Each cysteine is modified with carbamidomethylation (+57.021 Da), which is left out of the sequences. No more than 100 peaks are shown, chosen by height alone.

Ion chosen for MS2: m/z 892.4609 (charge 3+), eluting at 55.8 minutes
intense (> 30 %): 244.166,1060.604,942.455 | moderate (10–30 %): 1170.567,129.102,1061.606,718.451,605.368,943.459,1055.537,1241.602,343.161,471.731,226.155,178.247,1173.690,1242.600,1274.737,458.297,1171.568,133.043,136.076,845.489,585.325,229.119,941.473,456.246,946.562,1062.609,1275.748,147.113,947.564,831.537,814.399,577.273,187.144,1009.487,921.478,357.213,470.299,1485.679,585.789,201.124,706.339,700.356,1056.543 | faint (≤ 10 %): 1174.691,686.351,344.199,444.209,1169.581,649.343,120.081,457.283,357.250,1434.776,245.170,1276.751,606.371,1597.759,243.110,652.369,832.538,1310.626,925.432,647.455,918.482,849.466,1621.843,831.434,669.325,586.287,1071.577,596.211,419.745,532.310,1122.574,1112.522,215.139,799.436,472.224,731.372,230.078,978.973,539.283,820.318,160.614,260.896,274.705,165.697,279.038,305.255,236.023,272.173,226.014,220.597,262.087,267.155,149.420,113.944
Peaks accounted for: y1 at 147.113; y2 at 244.166; y3 at 357.250; y4 at 458.297; y5 at 605.368; y6 at 718.451; y7 at 831.537; y8 at 946.562; y9 at 1060.604; y10 at 1173.690; y11 at 1274.737; y12 at 1434.776; b3 at 357.213; b4 at 470.299; b5 at 585.325; b6 at 700.356; b7 at 814.399; b8 at 942.455; b8^2 at 471.731; b9 at 1055.537; b10 at 1170.567; b10^2 at 585.789; b11 at 1241.602; y1-H2O at 129.102; y2-H2O at 226.155; b8-NH3 at 925.432; b10-NH3^2 at 577.273; b14-H2O at 1597.759; internal TI-CO at 187.144; internal LD-CO at 201.124; internal TI at 215.139; internal LD at 229.119; internal N[Deamidated]N at 230.078; internal NQ at 243.110; internal CT at 262.087; internal IND at 343.161; internal TIND at 444.209; internal INDI at 456.246; immonium F at 120.081; immonium C(cam) at 133.043; y2 iso1 at 245.170; b10^2 iso1 at 586.287; y5 iso1 at 606.371; y7 iso1 at 832.538; b8 iso1 at 943.459; y8 iso1 at 947.564; b9 iso1 at 1056.543; y9 iso1 at 1061.606; y9 iso2 at 1062.609; b10 iso1 at 1171.568; y10 iso1 at 1174.691; b11 iso1 at 1242.600; y11 iso1 at 1275.748; y11 iso2 at 1276.751
Shortlist: {"KLDLDN[Deamidated]NQLDACTINDILFTIPK": "highly likely", "KLDLDNN[Deamidated]QLDACTINDILFTIPK": "less likely"}
PTMs: deamidation on N6; Chemical formula: C117H191N29O40S; Monoisotopic mass: 2674.3524 Da; Precursor error: +3.2 ppm; Matched intensity: 72%; Bond coverage: 20 of 22; Observed mass: 2674.361 Da

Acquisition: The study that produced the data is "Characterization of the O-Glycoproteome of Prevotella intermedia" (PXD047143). Organism of origin: Prevotella intermedia ATCC 25611 = DSM 20706. Digestion protease: trypsin. Run on Orbitrap Fusion Lumos.